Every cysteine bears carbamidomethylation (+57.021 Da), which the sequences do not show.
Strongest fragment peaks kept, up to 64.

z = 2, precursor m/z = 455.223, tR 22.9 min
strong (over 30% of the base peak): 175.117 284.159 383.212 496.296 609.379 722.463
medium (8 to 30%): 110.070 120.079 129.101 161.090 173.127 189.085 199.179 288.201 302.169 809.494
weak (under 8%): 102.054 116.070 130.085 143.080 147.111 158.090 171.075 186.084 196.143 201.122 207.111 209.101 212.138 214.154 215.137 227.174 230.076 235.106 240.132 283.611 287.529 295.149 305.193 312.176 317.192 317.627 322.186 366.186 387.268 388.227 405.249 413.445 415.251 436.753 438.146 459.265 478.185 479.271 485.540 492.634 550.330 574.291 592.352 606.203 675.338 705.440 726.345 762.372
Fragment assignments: no assignments
Proposed peptides: no peptide assigned
Precursor neutral mass: 908.431 Da

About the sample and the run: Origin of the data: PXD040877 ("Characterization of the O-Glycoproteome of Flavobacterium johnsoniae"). The sample was taken from Flavobacterium johnsoniae UW101. Experimental condition: strain: UW101; material: soluble fraction; extract: SDS-PAGE gel bands, trypsin digest. Protease used: trypsin. Acquisition was done on Orbitrap Fusion Lumos.